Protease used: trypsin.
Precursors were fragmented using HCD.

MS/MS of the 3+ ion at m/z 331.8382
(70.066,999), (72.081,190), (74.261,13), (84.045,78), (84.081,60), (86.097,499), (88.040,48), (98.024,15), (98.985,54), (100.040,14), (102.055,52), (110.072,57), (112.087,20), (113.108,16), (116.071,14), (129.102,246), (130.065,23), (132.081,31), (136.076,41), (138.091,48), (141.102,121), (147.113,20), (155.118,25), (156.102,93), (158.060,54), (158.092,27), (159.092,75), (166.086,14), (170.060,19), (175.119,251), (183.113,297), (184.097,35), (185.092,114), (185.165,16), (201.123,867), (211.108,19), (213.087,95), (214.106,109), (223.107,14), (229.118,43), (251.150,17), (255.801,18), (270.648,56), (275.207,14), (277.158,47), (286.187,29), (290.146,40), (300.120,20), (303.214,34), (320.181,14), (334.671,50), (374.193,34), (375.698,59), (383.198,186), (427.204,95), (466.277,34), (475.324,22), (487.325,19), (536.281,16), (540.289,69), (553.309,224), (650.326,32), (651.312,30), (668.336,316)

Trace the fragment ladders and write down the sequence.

At charge 3+, a precursor m/z of 331.8382 gives a neutral mass of 992.493 Da.

The y series goes from the C-terminus, and its starting value is water plus a proton (19.018):
y1 175.119: +156.101 = R
y2 303.214: +128.095 = K
y3 466.277: +163.063 = Y
y4 553.309: +87.032 = S
y5 668.336: +115.027 = D
The gap from the last y ion to the whole peptide (MH+) is 325.16, which corresponds to a gap (residues unknown)

Result: [gap 325.16]DSYKR, incomplete where a mass is shown.

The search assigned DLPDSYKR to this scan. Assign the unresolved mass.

DLP weighs 325.164, for the gap of 325.16.
Calculated mass 992.493 Da; observed 992.493 Da.

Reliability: 99%
Peaks accounted for:
- P immonium, 70.066
- K-NH3 immonium, 84.081
- L/I immonium, 86.097
- a1, 88.040
- R-NH3 immonium, 112.087
- Y immonium, 136.076
- y1-NH3, 158.092
- y1, 175.119
- int(PD-CO), 185.092
- a2, 201.123
- b2-H2O, 211.108
- int(PD), 213.087
- b2, 229.118
- y6+++, 255.801
- y4++, 277.158
- y2-NH3, 286.187
- int(PDS), 300.120
- y2, 303.214
- y5++, 334.671
- y6-H2O++, 374.193
- y6++, 383.198
- y3, 466.277
- y4-NH3, 536.281
- y4, 553.309
- y5-H2O, 650.326
- y5-NH3, 651.312
- y5, 668.336